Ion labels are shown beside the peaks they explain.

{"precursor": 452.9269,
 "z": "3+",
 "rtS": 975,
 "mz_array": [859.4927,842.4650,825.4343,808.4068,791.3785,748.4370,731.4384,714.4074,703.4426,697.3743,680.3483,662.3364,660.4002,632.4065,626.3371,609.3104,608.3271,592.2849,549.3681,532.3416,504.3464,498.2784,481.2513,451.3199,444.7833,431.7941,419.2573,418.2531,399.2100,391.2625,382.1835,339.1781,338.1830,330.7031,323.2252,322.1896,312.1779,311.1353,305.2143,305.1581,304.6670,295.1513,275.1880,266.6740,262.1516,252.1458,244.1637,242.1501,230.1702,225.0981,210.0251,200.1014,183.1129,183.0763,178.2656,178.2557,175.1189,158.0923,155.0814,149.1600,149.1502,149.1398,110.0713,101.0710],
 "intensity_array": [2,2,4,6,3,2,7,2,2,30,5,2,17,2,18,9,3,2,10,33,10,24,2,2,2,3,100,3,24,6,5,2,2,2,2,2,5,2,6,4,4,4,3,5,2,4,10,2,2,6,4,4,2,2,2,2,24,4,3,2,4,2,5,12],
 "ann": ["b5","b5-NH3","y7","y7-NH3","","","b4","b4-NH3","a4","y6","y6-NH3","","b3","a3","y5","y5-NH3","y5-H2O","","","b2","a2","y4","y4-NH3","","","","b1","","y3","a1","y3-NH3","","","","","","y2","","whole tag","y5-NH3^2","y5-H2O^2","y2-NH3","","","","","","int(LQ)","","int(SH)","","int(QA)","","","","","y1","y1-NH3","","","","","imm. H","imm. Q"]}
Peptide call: [TMTpro]-NLQAQVSHR - 99%
Molecular formula: C51[13C]7H98N18[15N]2O17
Theoretical neutral mass: 1355.7594 Da
Error: -0.4 ppm
Backbone bonds with an ion: 8 of 8
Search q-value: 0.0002
Neutral mass: 1355.759 Da
Residues whose order the peaks leave open: none

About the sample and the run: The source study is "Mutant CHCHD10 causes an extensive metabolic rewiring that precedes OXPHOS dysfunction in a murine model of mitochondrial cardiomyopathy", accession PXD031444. Sampled organism(s): Mus musculus. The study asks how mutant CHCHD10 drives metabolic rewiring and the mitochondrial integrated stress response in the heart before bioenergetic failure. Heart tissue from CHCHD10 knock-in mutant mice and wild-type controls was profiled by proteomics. Conditions of this sample: material: heart. Proteins were cut into peptides with trypsin. How were the spectra acquired? On Orbitrap Fusion Lumos, using HCD.